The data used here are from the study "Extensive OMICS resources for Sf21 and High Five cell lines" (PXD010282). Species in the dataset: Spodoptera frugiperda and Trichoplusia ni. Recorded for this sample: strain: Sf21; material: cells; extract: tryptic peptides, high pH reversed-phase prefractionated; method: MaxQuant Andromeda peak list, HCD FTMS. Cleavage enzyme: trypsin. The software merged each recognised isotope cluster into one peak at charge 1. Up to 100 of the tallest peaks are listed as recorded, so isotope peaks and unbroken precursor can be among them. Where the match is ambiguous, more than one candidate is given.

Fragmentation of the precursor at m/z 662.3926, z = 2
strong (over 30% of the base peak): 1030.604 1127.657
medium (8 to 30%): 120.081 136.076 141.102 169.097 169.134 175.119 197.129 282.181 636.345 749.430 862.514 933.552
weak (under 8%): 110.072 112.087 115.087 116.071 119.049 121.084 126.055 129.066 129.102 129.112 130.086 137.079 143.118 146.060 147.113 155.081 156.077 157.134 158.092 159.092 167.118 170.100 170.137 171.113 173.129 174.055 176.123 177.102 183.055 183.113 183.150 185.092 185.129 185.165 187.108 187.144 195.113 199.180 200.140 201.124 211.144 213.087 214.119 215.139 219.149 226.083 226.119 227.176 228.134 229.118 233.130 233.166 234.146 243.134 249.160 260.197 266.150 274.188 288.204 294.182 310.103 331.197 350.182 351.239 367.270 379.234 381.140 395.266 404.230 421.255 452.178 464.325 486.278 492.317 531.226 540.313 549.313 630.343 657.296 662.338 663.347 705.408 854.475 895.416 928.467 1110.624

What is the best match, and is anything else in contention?
PVPPAILSQFVR
Confidence: firm

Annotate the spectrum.
112.087 imm(R-NH3) | 120.081 imm(F) | 121.084 imm(F) isotope | 129.112 imm(R) | 141.102 internal-PA-CO | 157.134 internal-AI-CO | 158.092 y(1)-NH3 | 167.118 internal-PP-CO | 169.097 internal-PA | 169.134 a(2) | 170.100 internal-PA isotope | 170.137 a(2) isotope | 173.129 internal-LS-CO | 175.119 y(1) | 176.123 y(1) isotope | 183.113 internal-LS-H2O | 185.129 internal-AI | 195.113 internal-PP | 197.129 b(2) | 199.180 internal-IL-CO | 201.124 internal-LS | 227.176 internal-IL | 266.150 internal-PPA | 274.188 y(2) | 282.181 internal-PAI | 294.182 b(3) | 379.234 internal-PPAI | 395.266 internal-PAIL | 404.230 y(3)-NH3 | 421.255 y(3) | 492.317 internal-PPAIL | 549.313 y(4) | 636.345 y(5) | 749.430 y(6) | 862.514 y(7) | 933.552 y(8) | 1030.604 y(9) | 1110.624 y(10)-NH3 | 1127.657 y(10)